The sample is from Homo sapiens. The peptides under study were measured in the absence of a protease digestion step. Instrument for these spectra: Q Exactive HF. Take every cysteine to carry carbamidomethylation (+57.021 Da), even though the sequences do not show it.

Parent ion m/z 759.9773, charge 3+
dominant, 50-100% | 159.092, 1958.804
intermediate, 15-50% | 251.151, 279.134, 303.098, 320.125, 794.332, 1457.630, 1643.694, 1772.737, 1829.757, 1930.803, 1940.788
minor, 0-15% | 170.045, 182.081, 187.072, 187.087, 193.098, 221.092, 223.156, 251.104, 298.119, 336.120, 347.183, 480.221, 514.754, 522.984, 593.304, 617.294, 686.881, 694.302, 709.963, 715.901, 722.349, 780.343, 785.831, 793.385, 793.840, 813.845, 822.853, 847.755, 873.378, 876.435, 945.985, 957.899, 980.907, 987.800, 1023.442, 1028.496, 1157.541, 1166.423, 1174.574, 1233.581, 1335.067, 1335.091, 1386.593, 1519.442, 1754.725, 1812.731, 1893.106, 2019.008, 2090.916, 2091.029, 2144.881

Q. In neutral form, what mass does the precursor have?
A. Taking the proton mass 1.00728 off the m/z and then multiplying by 3 gives 2276.910 Da.

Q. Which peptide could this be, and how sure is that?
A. HLNDLEAPHEDDAEGEGEWD
Match confidence: 99%

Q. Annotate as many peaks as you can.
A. immonium W at 159.092 | int. DA at 187.072 | a2 at 223.156 | b2 at 251.151 | y2 at 320.125 | b3-H2O at 347.183 | b4 at 480.221 | b5 at 593.304 | b6 at 722.349 | b7 at 793.385 | b14++ at 793.840 | b15-NH3++ at 813.845 | b12 at 1386.593 | b13 at 1457.630 | b15 at 1643.694 | b16-H2O at 1754.725 | b16 at 1772.737 | b17-NH3 at 1812.731 | b17 at 1829.757 | a18 at 1930.803 | b18-H2O at 1940.788 | b18 at 1958.804 | b19 at 2144.881

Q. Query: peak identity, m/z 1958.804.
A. The peak at m/z 1958.804 is assigned to b18, which represents the first 18 residues (HLNDLEAPHEDDAEGEGE), charge 1+.